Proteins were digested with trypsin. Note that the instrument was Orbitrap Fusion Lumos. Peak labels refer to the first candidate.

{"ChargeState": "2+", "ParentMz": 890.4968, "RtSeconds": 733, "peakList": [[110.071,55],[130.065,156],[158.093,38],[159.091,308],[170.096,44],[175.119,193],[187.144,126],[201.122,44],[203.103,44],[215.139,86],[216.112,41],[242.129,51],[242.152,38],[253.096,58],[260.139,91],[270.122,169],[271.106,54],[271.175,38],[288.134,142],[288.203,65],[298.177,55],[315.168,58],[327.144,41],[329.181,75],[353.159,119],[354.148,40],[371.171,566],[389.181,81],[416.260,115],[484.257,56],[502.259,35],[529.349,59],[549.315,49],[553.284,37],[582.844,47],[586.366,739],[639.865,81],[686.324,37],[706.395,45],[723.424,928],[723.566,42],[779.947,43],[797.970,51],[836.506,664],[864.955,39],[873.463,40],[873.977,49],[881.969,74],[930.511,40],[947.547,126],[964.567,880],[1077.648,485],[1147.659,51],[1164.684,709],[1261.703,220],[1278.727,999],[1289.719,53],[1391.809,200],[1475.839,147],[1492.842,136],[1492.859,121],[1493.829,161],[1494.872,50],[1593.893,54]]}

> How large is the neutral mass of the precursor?
1778.979 Da [(m/z − 1.00728) × 2].

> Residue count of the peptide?
Length: 15 residues.

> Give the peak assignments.
1278.727: y11+; 723.424: y6+; 964.567: y8+; 586.366: y5+; 1164.684: y10+; 836.506: y7+; 371.171: b3-H2O+; 1077.648: y9+; 159.091: imm(W); 1261.703: y11-NH3+; 1391.809: y12+; 175.119: y1+; 270.122: b2-H2O+; 1475.839: y13-NH3+; 288.134: b2+; 947.547: y8-NH3+; 187.144: TL-CO internal; 1492.859: y13+; 416.260: y3+; 260.139: a2+; 215.139: TL internal; 639.865: y11++; 389.181: b3+; 329.181: TLN internal; 288.203: y2+; 529.349: y4+; 315.168: LNS internal; 484.257: b4-H2O+; 110.071: imm(H); 1593.893: y14+; 1147.659: y10-NH3+; 582.844: y10++; 706.395: y6-NH3+; 201.122: SL internal; 203.103: TT internal; 158.093: y1-NH3+; 271.175: y2-NH3+; 502.259: b4+

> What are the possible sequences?
WTTLNSLQLHGLQLR (secure)

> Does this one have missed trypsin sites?
Missed sites: 0.

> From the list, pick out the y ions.
y1, y2, y3, y4, y5, y6, y7, y8, y9, y10, y11, y12, y13 and y14.

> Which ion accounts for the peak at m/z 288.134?
The ion observed at m/z 288.134 is b2+. It represents the first 2 residues (WT), charge 1+.